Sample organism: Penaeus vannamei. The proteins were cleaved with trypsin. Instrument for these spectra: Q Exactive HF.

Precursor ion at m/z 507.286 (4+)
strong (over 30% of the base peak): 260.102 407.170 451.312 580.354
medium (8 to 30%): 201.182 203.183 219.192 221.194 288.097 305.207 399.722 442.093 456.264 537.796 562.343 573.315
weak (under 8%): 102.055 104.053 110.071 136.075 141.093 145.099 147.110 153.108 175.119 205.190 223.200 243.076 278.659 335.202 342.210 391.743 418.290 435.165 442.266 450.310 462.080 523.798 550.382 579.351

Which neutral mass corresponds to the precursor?
2025.115 Da, where the mass equals 4 times (m/z − 1.00728).

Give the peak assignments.
- E immonium, 102.055
- M immonium, 104.053
- H immonium, 110.071
- Y immonium, 136.075
- b3(2+), 342.210
- b4(2+), 391.743
- b1, 418.290
- y1, 451.312
- b5(2+), 456.264
- b6(2+), 537.796
- y2, 550.382
- b7(2+), 573.315

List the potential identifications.
(itraq8)-LHQVEYAMEAVK(itraq8), high, 99%